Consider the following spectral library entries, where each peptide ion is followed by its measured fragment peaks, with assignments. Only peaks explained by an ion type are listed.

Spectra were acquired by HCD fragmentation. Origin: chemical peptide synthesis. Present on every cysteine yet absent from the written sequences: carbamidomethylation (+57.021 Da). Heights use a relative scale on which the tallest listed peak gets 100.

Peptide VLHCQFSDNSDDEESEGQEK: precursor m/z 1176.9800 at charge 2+
276.155|3 y2 / 350.218|15 b3 / 461.235|14 y4 / 510.251|7 b4 / 590.278|4 y5 /
638.308|10 b5 / 677.314|10 y6 / 785.375|14 b6 / 806.346|6 y7 / 872.397|4 b7 /
935.391|14 y8 / 987.436|19 b8 / 1002.381|10 y17^2+ / 1050.423|15 y9 / 1062.392|3 y18-17^2+ /
1070.904|72 y18^2+ / 1101.492|6 b9 / 1103.919|16 b19^2+ / 1127.446|4 y19^2+ / 1165.435|4 y10 /
1167.990|58 precursor-18^2+ / 1168.475|100 precursor-17^2+ / 1252.484|7 y11 / 1303.541|12 b11 / 1366.507|16 y12 /
1418.567|10 b12 / 1547.611|4 b13 / 1568.584|12 y14 / 1715.657|6 y15
Confidence: high